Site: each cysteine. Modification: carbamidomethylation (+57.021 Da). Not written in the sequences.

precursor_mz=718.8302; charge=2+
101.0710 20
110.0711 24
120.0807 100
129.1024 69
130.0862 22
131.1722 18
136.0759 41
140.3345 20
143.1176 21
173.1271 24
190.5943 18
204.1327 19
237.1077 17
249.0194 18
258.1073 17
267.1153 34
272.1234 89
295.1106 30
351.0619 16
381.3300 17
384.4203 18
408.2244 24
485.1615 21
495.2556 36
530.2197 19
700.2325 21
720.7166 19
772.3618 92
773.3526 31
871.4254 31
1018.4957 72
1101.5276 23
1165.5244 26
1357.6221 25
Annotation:
- F immonium, 120.0807
- y1-H2O, 129.1024
- y1-NH3, 130.0862
- Y immonium, 136.0759
- internal-M(+15.99)F-CO, 267.1153
- b3, 272.1234
- internal-M(+15.99)F, 295.1106
- y3, 408.2244
- y4, 495.2556
- y6, 772.3618
- y7, 871.4254
- y8, 1018.4957
- y9-CH4SO, 1101.5276
- y9, 1165.5244
Putative peptide: DGVM(+15.99)FVNYSNFK (almost certain)
Theoretical neutral mass: 1435.6442 Da
Mass error: +1.1 ppm
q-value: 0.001
Precursor neutral mass: 1435.646 Da
Specificity: one end was not made by the enzyme

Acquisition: Sample details: organism: Helicobacter pylori. Protease for the digest: trypsin.